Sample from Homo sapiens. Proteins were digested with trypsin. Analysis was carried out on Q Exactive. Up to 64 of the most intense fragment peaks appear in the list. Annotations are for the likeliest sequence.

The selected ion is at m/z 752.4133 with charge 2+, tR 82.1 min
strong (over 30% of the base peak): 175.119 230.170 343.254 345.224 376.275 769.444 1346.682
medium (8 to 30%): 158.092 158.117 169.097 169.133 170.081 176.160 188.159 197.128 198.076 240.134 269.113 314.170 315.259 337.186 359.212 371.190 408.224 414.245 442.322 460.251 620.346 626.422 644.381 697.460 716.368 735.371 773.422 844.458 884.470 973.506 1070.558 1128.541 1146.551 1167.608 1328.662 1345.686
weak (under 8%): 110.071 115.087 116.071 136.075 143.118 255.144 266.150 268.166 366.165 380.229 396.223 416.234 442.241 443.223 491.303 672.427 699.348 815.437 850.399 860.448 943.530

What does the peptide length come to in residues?
Number of residues: 12.

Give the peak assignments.
intact tag (230.170), y3 (345.224), y1 (175.119), b1 (343.254), b6 (844.458), b5 (773.422), b4 (644.381), y4 (460.251), y1-NH3 (158.092), a1 (315.259), b2 (442.322), y8 (860.448), y4-NH3 (443.223), b7 (943.530), y4-H2O (442.241)

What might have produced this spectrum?
  (+229.16)-LVSDEAVTN(+0.98)GLR, confident

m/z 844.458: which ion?
Peak at m/z 844.458, assigned b6: the first 6 residues (LVSDEA), charge 1+.